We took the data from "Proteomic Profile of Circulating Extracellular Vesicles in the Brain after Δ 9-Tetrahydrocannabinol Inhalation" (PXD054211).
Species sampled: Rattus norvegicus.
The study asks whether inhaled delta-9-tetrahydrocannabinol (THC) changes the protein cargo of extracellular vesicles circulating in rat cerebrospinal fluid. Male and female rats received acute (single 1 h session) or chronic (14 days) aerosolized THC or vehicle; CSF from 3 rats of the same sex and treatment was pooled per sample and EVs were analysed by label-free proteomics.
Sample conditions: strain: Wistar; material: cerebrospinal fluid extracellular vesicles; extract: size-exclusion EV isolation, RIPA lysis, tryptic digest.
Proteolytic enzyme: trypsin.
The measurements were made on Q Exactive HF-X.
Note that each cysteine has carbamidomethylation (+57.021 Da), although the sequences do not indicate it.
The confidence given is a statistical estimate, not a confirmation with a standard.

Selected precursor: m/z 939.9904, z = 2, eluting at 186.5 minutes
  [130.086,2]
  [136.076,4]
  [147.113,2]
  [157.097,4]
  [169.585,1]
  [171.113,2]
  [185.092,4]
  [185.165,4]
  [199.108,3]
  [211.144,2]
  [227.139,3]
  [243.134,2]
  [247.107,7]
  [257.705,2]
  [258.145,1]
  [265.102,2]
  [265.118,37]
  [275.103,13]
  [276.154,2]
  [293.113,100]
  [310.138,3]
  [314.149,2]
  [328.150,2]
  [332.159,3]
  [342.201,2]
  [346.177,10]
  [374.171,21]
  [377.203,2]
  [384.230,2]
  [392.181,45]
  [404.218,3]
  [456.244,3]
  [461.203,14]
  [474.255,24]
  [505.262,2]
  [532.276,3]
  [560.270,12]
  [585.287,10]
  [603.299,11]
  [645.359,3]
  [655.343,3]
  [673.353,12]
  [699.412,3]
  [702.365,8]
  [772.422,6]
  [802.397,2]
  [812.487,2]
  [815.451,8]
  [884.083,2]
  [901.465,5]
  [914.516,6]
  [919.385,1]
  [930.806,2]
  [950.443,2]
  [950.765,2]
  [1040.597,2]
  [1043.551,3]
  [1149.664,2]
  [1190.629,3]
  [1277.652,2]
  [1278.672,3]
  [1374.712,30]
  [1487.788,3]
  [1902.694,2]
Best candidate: EYVLPSFEVLVEPTEK
Conf.: confident
Backbone bonds with an ion: 14 of 15
Protein match: Complement C3 (C3, P01026)
Location: 226-241
Neutral mass: 1877.966 Da
Residues the ladder does not order: E1-Y2
Peak identities:
ion	m/z
b2	293.113
b3	392.181
a2	265.118
y12	1374.712
y4	474.255
b3-H2O	374.171
internal-PSFE	461.203
b2-H2O	275.103
internal-PSFEV	560.270
internal-PSFEVL	673.353
y5	603.299
y5-H2O	585.287
y6	702.365
y7	815.451
y8	914.516
internal-PS	185.092
immonium Y	136.076
internal-PS-CO	157.097
internal-PT	199.108
y9	1043.551
y4-H2O	456.244
y13	1487.788
y10	1190.629
internal-PSF	332.159
internal-EPT-H2O	310.138
internal-EPT	328.150
internal-EVL	342.201
y11	1277.652
y2	276.154
y1-NH3	130.086
y1	147.113
y3	377.203
internal-PT-CO	171.113
internal-LP	211.144
internal-PSF-H2O	314.149
b4	505.262
y2-H2O	258.145